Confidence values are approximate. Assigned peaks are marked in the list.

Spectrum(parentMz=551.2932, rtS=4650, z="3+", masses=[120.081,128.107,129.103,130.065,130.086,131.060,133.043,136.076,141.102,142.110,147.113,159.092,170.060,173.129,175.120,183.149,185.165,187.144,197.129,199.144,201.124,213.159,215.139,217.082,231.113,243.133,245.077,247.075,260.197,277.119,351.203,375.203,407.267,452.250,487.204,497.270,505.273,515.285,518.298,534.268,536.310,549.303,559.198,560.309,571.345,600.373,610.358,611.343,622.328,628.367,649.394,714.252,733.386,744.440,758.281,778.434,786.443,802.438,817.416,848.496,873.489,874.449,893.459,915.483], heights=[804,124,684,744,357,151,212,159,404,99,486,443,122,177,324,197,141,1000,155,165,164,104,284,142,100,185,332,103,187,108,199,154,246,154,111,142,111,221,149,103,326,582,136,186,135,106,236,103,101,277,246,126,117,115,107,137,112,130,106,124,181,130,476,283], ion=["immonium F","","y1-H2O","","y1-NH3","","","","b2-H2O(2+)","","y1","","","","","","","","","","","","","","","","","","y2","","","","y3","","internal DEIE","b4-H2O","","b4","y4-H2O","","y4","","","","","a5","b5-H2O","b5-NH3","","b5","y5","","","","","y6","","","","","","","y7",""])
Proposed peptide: (cam)-KIESLMDEIEFLK 0.30; or K(cam)IESLMDEIEFLK 0.25; or KIE(cam)SLMDEIEFLK 0.20
The doubt is over which residue is modified.
Observed mass: 1650.858 Da

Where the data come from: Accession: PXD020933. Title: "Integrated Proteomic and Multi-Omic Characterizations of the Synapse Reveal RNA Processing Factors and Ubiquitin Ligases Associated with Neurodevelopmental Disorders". Species in the dataset: Homo sapiens and Mus musculus. Sample details: strain: hiPSC-derived induced neurons; material: induced neurons; time: 3 weeks; extract: postsynaptic density fraction. Protease: trypsin. Fragmentation by HCD; spectra measured on Q Exactive.